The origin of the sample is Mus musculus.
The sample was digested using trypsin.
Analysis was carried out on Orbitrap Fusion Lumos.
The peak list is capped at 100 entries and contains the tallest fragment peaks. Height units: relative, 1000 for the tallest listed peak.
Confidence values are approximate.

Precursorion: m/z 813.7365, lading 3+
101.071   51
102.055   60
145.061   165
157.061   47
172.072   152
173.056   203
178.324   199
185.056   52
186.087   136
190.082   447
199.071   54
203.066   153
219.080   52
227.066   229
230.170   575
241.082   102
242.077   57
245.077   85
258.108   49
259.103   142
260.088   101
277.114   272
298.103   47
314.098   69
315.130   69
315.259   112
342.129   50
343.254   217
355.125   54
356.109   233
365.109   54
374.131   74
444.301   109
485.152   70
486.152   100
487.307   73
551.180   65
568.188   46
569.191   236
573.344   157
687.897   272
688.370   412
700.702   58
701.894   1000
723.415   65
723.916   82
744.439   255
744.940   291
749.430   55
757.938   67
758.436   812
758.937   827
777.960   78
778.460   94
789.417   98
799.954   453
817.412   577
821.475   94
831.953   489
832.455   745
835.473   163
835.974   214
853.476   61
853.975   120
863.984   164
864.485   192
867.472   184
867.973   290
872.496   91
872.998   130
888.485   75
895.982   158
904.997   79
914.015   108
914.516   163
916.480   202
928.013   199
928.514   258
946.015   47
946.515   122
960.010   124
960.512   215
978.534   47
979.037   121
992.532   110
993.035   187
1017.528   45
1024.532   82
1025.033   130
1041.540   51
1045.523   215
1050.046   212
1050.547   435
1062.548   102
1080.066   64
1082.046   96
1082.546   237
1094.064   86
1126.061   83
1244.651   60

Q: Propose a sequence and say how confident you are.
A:
1) (+229.16)-LTEDEVEK(+229.16)LM(+15.99)AGQEDSNG (near certain)

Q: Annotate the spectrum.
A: 101.071: imm. Q, 102.055: imm. E, 172.072: y(2)-H2O, 173.056: y(2)-NH3, 190.082: y(2), 230.170: whole tag, 259.103: y(3)-H2O, 260.088: y(3)-NH3, 277.114: y(3), 315.130: internal GQE, 315.259: a(1), 343.254: b(1), 374.131: y(4)-H2O, 444.301: b(2), 573.344: b(3), 688.370: b(4), 701.894: b(8)^2, 749.430: b(9)-H2O^2, 758.436: b(9)^2, 758.937: b(9)^2 iso1, 789.417: a(5), 817.412: b(5), 831.953: b(10)^2, 832.455: b(10)^2 iso1, 867.472: b(11)^2, 867.973: b(11)^2 iso1, 888.485: a(6), 895.982: b(12)^2, 916.480: b(6), 960.010: b(13)^2, 960.512: b(13)^2 iso1, 1017.528: a(7), 1024.532: b(14)^2, 1025.033: b(14)^2 iso1, 1045.523: b(7), 1082.046: b(15)^2, 1082.546: b(15)^2 iso1

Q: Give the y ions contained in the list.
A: y2 and y3.

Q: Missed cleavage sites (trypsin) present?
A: n = 1; after K8.

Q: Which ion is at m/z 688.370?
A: m/z 688.370 is assigned as b(4), that is, the first 4 residues (LTED), charge 1+.

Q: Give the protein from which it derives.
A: Myosin light chain 3 (Myl3, P09542), residues 173 to 190.